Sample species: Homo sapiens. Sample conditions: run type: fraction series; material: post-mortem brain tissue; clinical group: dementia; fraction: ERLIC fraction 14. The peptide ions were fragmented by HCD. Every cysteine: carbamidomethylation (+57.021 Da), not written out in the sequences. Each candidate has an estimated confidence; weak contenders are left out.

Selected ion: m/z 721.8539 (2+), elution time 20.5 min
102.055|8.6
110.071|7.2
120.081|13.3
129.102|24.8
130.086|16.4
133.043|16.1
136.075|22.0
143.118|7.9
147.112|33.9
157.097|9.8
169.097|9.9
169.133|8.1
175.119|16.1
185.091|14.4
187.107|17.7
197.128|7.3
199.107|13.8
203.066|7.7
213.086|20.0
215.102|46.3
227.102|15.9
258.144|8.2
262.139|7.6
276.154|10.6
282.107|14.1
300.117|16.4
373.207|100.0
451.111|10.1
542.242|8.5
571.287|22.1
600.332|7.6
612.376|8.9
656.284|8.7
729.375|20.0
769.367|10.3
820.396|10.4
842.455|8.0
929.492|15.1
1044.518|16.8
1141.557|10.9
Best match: VDSPDSLENIPEK, very high
Modified residues: none | Chemical formula: C61H99N15O25 | Theoretical neutral mass: 1441.6937 Da | Protein: Rho-related GTP-binding protein RhoB (RHOB, P62745) | Precursor neutral mass: 1441.693 Da | Stretches of unproven order: V1-D2, N9-I10
Labelled peaks:
102.055|8.6 <immonium E>
110.071|7.2 <none>
120.081|13.3 <none>
129.102|24.8 <y1-H2O+>
130.086|16.4 <y1-NH3+>
133.043|16.1 <none>
136.075|22.0 <none>
143.118|7.9 <none>
147.112|33.9 <y1+>
157.097|9.8 <int(SP-CO)>
169.097|9.9 <none>
169.133|8.1 <none>
175.119|16.1 <none>
185.091|14.4 <int(SP)>
187.107|17.7 <a2+>
197.128|7.3 <none>
199.107|13.8 <int(PE-CO)>
203.066|7.7 <int(DS)>
213.086|20.0 <int(PD)>
215.102|46.3 <b2+>
227.102|15.9 <int(PE)>
258.144|8.2 <y2-H2O+>
262.139|7.6 <none>
276.154|10.6 <y2+>
282.107|14.1 <int(DSP-H2O)>
300.117|16.4 <int(DSP)>
373.207|100.0 <y3+>
451.111|10.1 <none>
542.242|8.5 <int(PDSLE)>
571.287|22.1 <y10++>
600.332|7.6 <y5+>
612.376|8.9 <none>
656.284|8.7 <int(PDSLEN)>
729.375|20.0 <y6+>
769.367|10.3 <none>
820.396|10.4 <none>
842.455|8.0 <y7+>
929.492|15.1 <y8+>
1044.518|16.8 <y9+>
1141.557|10.9 <y10+>